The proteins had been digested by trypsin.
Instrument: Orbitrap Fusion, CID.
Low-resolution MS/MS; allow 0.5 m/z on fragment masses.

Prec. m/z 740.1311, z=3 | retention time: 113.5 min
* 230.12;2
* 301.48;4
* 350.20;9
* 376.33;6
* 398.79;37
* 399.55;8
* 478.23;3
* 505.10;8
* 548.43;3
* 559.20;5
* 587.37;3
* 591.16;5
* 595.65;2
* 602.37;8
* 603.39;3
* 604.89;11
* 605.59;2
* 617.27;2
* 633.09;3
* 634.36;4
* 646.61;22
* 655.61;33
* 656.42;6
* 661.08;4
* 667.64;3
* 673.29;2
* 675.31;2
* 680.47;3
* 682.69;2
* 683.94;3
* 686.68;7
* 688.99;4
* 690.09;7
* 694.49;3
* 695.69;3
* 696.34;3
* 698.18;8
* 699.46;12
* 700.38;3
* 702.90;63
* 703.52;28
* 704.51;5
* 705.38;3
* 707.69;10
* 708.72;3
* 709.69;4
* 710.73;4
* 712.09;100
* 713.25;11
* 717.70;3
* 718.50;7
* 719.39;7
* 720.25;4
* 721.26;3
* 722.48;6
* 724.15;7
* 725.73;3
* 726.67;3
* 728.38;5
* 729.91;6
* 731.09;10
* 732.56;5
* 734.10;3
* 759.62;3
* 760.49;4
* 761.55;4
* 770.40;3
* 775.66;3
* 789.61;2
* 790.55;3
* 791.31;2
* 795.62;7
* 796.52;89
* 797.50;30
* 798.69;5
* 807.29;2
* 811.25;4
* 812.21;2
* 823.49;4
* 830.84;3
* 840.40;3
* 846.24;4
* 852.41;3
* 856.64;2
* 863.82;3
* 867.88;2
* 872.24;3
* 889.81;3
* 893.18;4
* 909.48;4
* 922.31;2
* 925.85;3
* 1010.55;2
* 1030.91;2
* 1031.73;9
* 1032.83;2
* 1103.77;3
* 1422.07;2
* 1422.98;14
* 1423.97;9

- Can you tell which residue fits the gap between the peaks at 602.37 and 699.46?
  That is a gap of 97.09, so it matches proline (P) (residue mass 97.05).

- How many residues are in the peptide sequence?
  14 residues long.

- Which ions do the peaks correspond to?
  350.20 = y(4)++; 376.33 = y(1)+; 398.79 = y(5)++; 587.37 = b(1)+; 602.37 = y(3)+; 603.39 = y(3)+ isotope; 604.89 = b(7)++; 646.61 = b(8)-H2O++; 655.61 = b(8)++; 699.46 = y(4)+; 700.38 = y(4)+ isotope; 702.90 = b(9)-H2O++; 712.09 = b(9)++; 760.49 = b(10)++; 796.52 = y(5)+; 797.50 = y(5)+ isotope; 1010.55 = y(7)+; 1422.98 = b(9)+; 1423.97 = b(9)+ isotope

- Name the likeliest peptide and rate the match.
  (+229.16)-K(+229.16)PPNLSITIPPPEK(+229.16) 99%